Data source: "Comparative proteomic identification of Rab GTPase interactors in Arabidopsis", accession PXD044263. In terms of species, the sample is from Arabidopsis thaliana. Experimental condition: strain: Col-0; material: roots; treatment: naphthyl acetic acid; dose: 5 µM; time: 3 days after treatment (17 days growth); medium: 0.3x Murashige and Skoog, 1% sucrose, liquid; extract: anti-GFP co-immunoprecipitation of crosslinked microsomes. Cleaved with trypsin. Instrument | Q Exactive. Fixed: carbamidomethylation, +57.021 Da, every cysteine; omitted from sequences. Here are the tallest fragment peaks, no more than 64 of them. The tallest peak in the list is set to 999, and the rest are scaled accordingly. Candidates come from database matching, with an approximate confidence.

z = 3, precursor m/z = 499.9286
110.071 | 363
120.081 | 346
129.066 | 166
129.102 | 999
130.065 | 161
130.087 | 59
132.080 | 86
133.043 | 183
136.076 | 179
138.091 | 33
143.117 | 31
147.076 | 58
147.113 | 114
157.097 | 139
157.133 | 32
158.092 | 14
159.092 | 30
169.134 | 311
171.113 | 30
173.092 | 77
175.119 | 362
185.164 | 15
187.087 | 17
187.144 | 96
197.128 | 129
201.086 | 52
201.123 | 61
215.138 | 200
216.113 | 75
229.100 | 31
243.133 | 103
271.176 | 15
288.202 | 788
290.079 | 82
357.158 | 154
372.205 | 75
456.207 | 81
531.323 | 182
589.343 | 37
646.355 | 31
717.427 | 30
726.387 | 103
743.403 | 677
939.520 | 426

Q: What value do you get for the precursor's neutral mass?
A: By the relation M = (m/z − 1.00728) × 3, M is 1496.764 Da.

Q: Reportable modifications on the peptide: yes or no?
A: No reportable modification.

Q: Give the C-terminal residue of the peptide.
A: R, arginine.

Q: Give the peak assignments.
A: 129.10 a2 | 288.20 y2 | 743.40 y6 | 939.52 y8 | 175.12 y1 | 169.13 int PV-CO | 215.14 int IE-CO | 133.04 Imm-C(cam) | 531.32 y4 | 357.16 int CPV | 157.10 b2 | 197.13 int PV | 243.13 int IE | 290.08 int EC | 456.21 int PDKD | 372.21 y6 2+ | 646.36 y5 | 271.18 y2-NH3 | 158.09 y1-NH3

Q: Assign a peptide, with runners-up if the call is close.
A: GVIECPVPDKDIR
Match confidence: high, 99%

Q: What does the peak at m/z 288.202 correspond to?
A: What appears at m/z 288.202 is y2, namely the last 2 residues (IR), charge 1+.

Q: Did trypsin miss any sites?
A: 1, located after K10.

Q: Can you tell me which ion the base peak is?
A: The annotation at m/z 129.102 is a2, which stands for the first 2 residues (GV), charge 1+, minus CO.